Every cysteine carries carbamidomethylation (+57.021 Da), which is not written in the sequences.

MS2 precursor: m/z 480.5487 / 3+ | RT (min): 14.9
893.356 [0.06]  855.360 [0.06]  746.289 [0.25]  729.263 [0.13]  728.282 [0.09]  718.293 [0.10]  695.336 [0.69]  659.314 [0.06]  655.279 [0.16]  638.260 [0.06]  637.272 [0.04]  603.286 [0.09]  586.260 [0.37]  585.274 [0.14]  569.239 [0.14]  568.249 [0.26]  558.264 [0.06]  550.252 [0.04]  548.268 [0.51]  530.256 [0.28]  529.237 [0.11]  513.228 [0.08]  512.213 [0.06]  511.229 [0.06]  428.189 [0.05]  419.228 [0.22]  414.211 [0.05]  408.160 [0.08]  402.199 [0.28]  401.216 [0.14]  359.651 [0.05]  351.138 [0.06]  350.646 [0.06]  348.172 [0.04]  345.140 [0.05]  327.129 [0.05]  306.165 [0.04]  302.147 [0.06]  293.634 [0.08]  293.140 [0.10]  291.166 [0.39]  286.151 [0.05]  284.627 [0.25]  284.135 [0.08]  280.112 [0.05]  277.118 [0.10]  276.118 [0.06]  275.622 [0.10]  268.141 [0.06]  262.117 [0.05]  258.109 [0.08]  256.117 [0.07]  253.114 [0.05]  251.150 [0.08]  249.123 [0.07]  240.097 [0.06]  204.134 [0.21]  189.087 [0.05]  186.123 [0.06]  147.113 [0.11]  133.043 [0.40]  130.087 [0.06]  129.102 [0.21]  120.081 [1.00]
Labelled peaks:
- immonium F, 120.081
- y1-H2O, 129.102
- y1-NH3, 130.087
- immonium C(cam), 133.043
- y1, 147.113
- y2-H2O, 186.123
- y2, 204.134
- internal EQ-H2O, 240.097
- internal FE-CO, 249.123
- b4-NH3²⁺, 256.117
- internal EQ, 258.109
- b2-NH3, 268.141
- internal FE, 277.118
- b5-H2O²⁺, 284.135
- b5-NH3²⁺, 284.627
- internal RE, 286.151
- y3, 291.166
- b5²⁺, 293.140
- internal EQS-H2O, 327.129
- internal EQS, 345.140
- y6²⁺, 348.172
- y4-H2O, 401.216
- y4-NH3, 402.199
- b3, 414.211
- y4, 419.228
- y7²⁺, 428.189
- b4-NH3, 511.229
- y5-H2O, 530.256
- y5, 548.268
- b5-NH3, 568.249
- y10-H2O²⁺, 569.239
- b5, 585.274
- b11-H2O²⁺, 638.260
- y6, 695.336
- b6-NH3, 728.282
- y7, 855.360
Peptide call: QRENGCFEQSGK 0.99
Precursor error: -1.1 ppm; Intensity explained: 72%; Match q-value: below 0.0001; Order not shown by the fragments: Q1-E3, N4-G5

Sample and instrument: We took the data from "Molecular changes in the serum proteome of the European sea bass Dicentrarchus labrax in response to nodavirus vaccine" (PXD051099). In terms of species, the sample is from Dicentrarchus labrax. Recorded for this sample: material: blood serum. Digest: trypsin. Measured on Orbitrap Exploris 480.